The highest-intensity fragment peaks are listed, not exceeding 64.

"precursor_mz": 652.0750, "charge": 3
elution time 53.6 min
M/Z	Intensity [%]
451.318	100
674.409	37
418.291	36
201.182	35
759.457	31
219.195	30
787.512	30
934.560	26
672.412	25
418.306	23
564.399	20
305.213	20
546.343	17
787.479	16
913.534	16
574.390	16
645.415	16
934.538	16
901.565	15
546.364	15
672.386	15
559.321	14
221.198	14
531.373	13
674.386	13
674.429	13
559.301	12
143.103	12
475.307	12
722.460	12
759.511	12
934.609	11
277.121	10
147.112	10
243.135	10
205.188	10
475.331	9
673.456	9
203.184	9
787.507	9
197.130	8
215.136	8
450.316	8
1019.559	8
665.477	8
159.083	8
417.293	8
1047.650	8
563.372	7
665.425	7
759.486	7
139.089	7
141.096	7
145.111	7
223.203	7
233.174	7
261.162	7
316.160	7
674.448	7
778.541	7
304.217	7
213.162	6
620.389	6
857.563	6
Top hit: [iTRAQ8plex]-LQQIFIELTLK[iTRAQ8plex] (tentative, 50%); alternatively [iTRAQ8plex]-LQQLFIELTLK[iTRAQ8plex] (tentative, 50%)
Leucine and isoleucine cannot be told apart here.
Peak labels for the first candidate: y1 451.318, b3 674.409, b1 418.291, b5 934.560, y2 564.399, whole tag 305.213, b2 546.364, b4 787.507, b6 1047.650, y4 778.541

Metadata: Species: Felis catus. Experimental condition: time: 7 days post-infection. The proteins were cleaved with trypsin. Data were collected on TripleTOF 5600.